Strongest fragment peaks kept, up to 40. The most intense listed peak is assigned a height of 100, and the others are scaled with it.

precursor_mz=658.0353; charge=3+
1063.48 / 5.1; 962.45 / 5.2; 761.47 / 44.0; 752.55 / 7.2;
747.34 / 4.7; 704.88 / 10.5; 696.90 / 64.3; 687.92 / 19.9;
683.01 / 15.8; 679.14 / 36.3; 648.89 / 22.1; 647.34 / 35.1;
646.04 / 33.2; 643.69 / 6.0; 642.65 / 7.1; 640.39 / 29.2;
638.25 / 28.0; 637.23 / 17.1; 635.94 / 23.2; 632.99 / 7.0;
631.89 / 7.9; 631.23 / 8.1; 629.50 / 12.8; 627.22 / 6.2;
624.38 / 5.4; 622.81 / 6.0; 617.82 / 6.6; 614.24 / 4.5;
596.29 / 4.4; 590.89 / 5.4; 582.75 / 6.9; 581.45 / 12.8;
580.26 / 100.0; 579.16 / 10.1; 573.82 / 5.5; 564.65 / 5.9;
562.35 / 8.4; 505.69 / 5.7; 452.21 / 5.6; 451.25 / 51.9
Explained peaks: y1 +K[TMTpro] (451.25), y2 +E (580.26), y3 +V (679.14), y6²⁺ +TTE (505.69), b8 (962.45), b9 +T (1063.48), b11²⁺ +TE (647.34), b12²⁺ +V (696.90), b13²⁺ +E (761.47), y8-H2O²⁺ (617.82), b10-H2O²⁺ (573.82), b11-H2O²⁺ (638.25), b12-H2O²⁺ (687.92), y7²⁺ or y2-H2O (562.35), y1 isotope (452.21), y2 isotope (581.45)
Proposed peptides: {"LLHEVQELTTEVEK[TMTpro]": "99%"}
Modified residues: a TMTpro tag on K14
Precursor error: -0.4 ppm
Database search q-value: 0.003
Measured neutral mass: 1971.084 Da
Order not shown by the fragments: L1-L8, T10-E11

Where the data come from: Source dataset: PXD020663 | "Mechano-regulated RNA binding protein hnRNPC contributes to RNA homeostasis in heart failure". The sample derives from Homo sapiens. The enzyme used for digestion was trypsin. Run on Orbitrap Fusion Lumos, fragmented with CID. Fragments were measured at unit resolution, so match them within 0.5 m/z.